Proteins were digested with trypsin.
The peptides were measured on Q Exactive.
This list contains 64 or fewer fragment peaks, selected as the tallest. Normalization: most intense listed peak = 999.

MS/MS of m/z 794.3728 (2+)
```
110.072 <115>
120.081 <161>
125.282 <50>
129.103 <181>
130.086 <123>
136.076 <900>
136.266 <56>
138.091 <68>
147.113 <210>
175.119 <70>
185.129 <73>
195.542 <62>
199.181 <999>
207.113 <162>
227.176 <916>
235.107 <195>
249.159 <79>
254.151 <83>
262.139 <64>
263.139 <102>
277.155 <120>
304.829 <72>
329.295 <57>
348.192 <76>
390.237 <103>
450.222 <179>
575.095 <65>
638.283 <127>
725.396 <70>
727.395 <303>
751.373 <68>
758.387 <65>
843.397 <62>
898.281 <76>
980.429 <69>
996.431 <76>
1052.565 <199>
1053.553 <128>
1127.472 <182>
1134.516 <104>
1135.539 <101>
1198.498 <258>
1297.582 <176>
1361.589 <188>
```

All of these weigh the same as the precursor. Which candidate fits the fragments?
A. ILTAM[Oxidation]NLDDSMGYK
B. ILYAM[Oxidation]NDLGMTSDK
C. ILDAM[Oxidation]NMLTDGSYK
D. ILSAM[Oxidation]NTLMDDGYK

Answer: B
Compare the matched b and y ions: 3 for A, 11 for B, 4 for C and 3 for D.

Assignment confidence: very strong, 99%
Fragment ions: 147.113 [y1], 262.139 [y2], 450.222 [y4], 638.283 [y6], 751.373 [y7], 980.429 [y9], 1127.472 [y10], 1198.498 [y11], 1361.589 [y12], 227.176 [b2], 390.237 [b3], 129.103 [y1-H2O], 130.086 [y1-NH3], 1134.516 [y11-CH4SO], 1297.582 [y12-CH4SO], 199.181 [a2], 207.113 [internal YA-CO], 235.107 [internal YA], 249.159 [internal LY-CO], 277.155 [internal LY], 348.192 [internal LYA], 136.076 [imm(Y)]